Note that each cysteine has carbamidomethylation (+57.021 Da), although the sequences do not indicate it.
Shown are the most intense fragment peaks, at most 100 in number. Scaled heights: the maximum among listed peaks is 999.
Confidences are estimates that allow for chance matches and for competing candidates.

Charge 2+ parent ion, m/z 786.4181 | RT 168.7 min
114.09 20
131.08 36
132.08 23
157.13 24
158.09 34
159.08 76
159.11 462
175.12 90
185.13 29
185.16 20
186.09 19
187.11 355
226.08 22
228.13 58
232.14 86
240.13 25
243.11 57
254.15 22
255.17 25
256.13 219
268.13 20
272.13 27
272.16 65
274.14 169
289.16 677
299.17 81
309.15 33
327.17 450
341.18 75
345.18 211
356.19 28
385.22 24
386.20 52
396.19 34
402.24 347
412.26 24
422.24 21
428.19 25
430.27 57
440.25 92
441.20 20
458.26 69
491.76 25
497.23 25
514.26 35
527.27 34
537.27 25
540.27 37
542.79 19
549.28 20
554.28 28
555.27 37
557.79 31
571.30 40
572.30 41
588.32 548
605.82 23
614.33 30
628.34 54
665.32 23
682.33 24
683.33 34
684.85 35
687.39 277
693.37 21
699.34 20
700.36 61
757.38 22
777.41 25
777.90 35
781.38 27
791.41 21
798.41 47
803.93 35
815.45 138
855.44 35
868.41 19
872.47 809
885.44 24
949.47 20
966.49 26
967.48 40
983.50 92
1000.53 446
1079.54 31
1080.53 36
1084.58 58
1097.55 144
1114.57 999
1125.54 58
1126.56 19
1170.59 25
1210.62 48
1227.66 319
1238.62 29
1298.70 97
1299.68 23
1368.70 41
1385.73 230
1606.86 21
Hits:
1. SVSALNQGQVWIGGR (99%)
PTMs: none | Molecular formula: C68H110N22O21 | Theoretical neutral mass: 1570.8216 Da | Bond coverage: 13 of 14 | From protein: Bone marrow proteoglycan (PRG2, P13727) | Position in protein: 148-162 | Protein's organism: Homo sapiens | Measured neutral mass: 1570.822 Da
Ion assignments: y1+ +R = 175.12; y2+ +G = 232.14; y3+ +G = 289.16; y4+ +I = 402.24; y5+ +W = 588.32; y6+ +V = 687.39; y7+ +Q = 815.45; y8+ +G = 872.47; y9+ +Q = 1000.53; y10+ +N = 1114.57; y10++ = 557.79; y11+ +L = 1227.66; y11++ = 614.33; y12+ +A = 1298.70; y13+ +S = 1385.73; y13++ = 693.37; b2+ +SV = 187.11; b3+ +S = 274.14; b4+ +A = 345.18; b5+ +L = 458.26; b6+ +N = 572.30; b7+ +Q = 700.36; b8+ +G = 757.38; b9+ +Q = 885.44; b11+ +VW = 1170.59; y1-NH3+ = 158.09; y3-NH3+ = 272.13; y4-NH3+ = 385.22; y5-NH3+ = 571.30; y8-NH3+ = 855.44; y9-NH3+ = 983.50; y10-NH3+ = 1097.55; y10-NH3++ = 549.28; y11-NH3+ = 1210.62; y11-NH3++ = 605.82; y13-NH3+ = 1368.70; y13-NH3++ = 684.85; b3-H2O+ = 256.13; b4-H2O+ = 327.17; b5-H2O+ = 440.25; b6-NH3+ = 555.27; b7-NH3+ = 683.33; b9-NH3+ = 868.41; b10-H2O+ = 966.49; b10-NH3+ = 967.48; a2+ = 159.11; a5+ = 430.27; p-H2O++ = 777.41; p-NH3++ = 777.90; int(SA-CO) = 131.08; int(AL-CO) = 157.13; int(SA) = 159.08; int(AL) = 185.13; int(QG) = 186.09; int(LN) = 228.13; int(NQ) = 243.11; int(SAL-H2O) = 254.15; int(SAL) = 272.16; int(ALN) = 299.17; int(LNQ) = 356.19; int(SALN) = 386.20; int(NQGQ) = 428.19

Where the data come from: This sample is of Homo sapiens origin. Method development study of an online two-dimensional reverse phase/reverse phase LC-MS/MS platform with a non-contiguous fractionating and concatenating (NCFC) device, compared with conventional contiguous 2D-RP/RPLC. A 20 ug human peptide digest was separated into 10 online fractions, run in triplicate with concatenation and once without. Experimental condition: fraction: 10. The spectra were recorded with HCD fragmentation.